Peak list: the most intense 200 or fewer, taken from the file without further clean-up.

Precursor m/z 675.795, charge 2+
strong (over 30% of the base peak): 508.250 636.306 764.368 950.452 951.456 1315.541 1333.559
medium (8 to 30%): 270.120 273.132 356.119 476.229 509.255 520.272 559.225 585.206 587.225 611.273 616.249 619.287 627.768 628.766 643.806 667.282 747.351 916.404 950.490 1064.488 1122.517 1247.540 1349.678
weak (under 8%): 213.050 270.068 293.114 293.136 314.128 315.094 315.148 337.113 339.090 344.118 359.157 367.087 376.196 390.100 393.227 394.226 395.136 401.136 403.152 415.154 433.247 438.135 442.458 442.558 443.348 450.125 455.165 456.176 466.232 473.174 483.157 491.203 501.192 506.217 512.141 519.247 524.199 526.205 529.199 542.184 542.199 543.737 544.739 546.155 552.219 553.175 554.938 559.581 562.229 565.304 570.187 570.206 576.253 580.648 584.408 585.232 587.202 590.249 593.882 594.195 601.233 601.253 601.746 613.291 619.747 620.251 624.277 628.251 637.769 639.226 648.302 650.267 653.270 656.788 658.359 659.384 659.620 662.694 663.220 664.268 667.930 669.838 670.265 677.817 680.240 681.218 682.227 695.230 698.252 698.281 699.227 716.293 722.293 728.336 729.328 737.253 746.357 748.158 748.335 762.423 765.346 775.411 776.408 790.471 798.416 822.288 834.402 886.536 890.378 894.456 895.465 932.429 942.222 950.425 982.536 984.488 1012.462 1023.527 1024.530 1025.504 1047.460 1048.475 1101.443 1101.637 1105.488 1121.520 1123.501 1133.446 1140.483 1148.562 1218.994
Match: NDGNWQQDFAR 99%
Modifications: none
Chemical formula: C57H79N19O20
Theoretical neutral mass: 1349.5749 Da
Bond coverage: 7 of 10
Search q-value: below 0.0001
Order taken from the database: N1-D2, F9-R11
Fragment assignments: 393.227 y3, 508.250 y4, 636.306 y5, 764.368 y6, 950.452 y7, 1064.488 y8, 1121.520 y9, 401.136 b4, 587.225 b5, 376.196 y3-NH3, 619.287 y5-NH3, 746.357 y6-H2O, 747.351 y6-NH3, 932.429 y7-H2O, 1047.460 y8-NH3, 213.050 b2-NH3, 270.068 b3-NH3, 570.187 b5-NH3, 698.252 b6-NH3, 559.225 a5, 667.282 prec-NH3++, 473.174 DGNW internal, 509.255 y4 13C, 951.456 y7 13C

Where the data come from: The sample material stems from Flavobacterium johnsoniae. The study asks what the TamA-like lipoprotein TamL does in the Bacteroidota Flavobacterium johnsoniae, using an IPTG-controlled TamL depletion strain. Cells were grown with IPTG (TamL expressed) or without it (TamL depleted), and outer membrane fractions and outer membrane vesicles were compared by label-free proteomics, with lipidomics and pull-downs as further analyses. Sample details: medium: CYE medium. The sample was digested using trypsin. Recorded on timsTOF Pro.